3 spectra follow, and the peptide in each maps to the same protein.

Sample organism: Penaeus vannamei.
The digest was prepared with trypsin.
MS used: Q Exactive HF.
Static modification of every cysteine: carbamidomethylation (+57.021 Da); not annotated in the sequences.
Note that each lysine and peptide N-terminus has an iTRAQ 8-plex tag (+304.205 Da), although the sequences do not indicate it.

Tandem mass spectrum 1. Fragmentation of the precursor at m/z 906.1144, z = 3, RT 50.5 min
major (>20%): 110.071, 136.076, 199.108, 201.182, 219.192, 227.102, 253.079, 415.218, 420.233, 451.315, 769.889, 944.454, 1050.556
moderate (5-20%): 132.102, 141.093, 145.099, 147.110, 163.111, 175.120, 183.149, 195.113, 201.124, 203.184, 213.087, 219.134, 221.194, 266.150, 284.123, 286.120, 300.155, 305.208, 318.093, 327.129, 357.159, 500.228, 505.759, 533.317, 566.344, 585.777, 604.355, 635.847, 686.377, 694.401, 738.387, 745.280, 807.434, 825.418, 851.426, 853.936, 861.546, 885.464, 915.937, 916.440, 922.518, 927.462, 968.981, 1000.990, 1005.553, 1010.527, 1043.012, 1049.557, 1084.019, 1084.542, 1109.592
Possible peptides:
* DIAGPDHVGLGSDYEGITTVPEGL 90%
Annotation: 110.071 -> immonium H; 132.102 -> y1; 136.076 -> immonium Y; 284.123 -> int. PEG; 300.155 -> y3-H2O; 415.218 -> y4; 420.233 -> b1; 505.759 -> b7²⁺; 533.317 -> b2; 604.355 -> b3; 769.889 -> b13²⁺; 851.426 -> b14²⁺; 915.937 -> b15²⁺; 916.440 -> b15²⁺ M+1; 944.454 -> b16²⁺; 1000.990 -> b17²⁺; 1010.527 -> b7; 1109.592 -> b8

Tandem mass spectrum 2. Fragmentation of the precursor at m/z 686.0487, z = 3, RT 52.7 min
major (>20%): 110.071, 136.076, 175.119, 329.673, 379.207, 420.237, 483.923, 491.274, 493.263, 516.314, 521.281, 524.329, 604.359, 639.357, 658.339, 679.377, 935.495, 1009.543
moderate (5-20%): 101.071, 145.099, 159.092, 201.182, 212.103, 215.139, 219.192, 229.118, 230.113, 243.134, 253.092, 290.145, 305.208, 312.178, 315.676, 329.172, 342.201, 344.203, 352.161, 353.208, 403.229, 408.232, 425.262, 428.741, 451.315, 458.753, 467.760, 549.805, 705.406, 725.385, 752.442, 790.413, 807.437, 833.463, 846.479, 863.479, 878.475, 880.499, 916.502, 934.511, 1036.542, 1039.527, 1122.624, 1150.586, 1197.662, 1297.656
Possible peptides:
* N(+0.98)ALTQTLEQIDVIHR 99%
Annotation: 101.071 -> immonium Q; 110.071 -> immonium H; 175.119 -> y1; 312.178 -> y2; 408.232 -> y3-NH3; 420.237 -> b1; 425.262 -> y3; 491.274 -> b2; 524.329 -> y4; 604.359 -> b3; 639.357 -> y5; 705.406 -> b4; 752.442 -> y6; 833.463 -> b5; 863.479 -> y7-NH3; 880.499 -> y7; 916.502 -> b6-H2O; 934.511 -> b6; 1009.543 -> y8; 1122.624 -> y9

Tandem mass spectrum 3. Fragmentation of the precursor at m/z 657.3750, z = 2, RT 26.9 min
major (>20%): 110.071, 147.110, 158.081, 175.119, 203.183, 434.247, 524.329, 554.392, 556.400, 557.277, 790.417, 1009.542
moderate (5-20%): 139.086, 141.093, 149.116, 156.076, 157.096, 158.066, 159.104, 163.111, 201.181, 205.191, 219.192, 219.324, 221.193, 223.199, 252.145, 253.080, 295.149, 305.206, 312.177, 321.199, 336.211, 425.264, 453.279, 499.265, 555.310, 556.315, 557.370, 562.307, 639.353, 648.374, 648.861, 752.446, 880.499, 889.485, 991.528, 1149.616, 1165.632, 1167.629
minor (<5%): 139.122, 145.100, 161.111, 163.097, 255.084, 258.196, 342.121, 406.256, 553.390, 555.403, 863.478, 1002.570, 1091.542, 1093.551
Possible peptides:
* EQIDVIHR 99%
Annotation: 110.071 -> immonium H; 175.119 -> y1; 295.149 -> y2-NH3; 312.177 -> y2; 406.256 -> a1; 425.264 -> y3; 434.247 -> b1; 524.329 -> y4; 562.307 -> b2; 639.353 -> y5; 648.374 -> precursor-H2O²⁺; 648.861 -> precursor-NH3²⁺; 752.446 -> y6; 790.417 -> b4; 863.478 -> y7-NH3; 880.499 -> y7; 889.485 -> b5; 1002.570 -> b6

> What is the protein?
Dipeptidase (C7M84_020850, A0A3R7P503).

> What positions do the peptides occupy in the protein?
NALTQTLEQIDVIHR (138-152), EQIDVIHR (145-152), DIAGPDHVGLGSDYEGITTVPEGL (368-391).

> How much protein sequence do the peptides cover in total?
Coverage by residue: 39 of 459 (8%).